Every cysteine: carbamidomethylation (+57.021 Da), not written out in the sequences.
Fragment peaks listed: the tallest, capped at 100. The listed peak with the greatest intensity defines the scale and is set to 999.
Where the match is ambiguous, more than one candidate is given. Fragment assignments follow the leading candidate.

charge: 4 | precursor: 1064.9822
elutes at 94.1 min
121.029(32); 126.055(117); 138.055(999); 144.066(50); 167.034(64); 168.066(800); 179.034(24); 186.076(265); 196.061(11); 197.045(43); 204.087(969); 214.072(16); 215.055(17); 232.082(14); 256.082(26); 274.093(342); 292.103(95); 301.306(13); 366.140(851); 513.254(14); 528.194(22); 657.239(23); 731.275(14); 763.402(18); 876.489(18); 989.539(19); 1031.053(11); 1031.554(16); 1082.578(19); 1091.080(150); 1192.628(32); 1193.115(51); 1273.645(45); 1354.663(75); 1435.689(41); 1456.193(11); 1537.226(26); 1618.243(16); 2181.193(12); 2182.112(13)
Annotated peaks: none made
Best hit: no confident match

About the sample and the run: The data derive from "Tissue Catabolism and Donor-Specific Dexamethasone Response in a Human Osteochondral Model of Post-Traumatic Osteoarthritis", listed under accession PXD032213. Sample organism: Homo sapiens. Sample details: material: articular cartilage; clinical group: normal (Collins grade 0-1); treatment: no treatment; time: 21 days culture; medium: low-glucose phenol red-free DMEM. Digestion enzyme: trypsin. Instrument: Q Exactive HF-X, HCD.